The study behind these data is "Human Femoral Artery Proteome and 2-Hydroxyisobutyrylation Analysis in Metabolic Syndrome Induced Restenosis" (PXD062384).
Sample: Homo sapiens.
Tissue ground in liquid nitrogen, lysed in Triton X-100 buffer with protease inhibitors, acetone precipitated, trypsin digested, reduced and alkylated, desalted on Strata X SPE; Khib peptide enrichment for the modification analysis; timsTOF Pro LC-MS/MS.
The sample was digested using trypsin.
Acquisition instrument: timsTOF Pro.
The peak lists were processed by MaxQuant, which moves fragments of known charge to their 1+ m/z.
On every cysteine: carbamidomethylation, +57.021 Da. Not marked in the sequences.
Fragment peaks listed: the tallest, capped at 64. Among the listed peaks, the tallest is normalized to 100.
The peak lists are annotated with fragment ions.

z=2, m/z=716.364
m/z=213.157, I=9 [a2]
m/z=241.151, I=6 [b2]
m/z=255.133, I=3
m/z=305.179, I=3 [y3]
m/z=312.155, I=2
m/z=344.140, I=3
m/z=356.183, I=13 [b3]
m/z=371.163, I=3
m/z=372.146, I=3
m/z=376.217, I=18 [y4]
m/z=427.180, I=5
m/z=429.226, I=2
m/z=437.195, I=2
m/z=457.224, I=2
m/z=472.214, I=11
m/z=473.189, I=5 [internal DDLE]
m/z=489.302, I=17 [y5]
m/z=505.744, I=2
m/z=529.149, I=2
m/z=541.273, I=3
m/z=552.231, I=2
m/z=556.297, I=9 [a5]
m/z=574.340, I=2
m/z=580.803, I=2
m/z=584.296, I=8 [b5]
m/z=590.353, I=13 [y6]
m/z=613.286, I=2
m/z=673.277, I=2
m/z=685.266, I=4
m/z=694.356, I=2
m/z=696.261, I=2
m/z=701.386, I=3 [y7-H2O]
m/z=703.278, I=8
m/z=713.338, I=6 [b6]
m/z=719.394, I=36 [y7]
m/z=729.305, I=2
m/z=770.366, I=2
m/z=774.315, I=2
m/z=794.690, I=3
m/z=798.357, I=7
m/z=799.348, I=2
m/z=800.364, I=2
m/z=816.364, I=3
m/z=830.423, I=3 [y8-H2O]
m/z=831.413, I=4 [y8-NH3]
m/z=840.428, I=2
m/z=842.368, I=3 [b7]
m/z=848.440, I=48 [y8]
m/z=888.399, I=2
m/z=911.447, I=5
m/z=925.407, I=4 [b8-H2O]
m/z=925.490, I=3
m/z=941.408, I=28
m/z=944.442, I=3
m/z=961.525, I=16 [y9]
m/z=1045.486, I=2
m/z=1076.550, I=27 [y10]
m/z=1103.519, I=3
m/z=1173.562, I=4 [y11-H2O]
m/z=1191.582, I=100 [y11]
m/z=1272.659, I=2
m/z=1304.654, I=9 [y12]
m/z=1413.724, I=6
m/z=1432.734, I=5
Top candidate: (+26)-TIDDLEETLASAK, 80%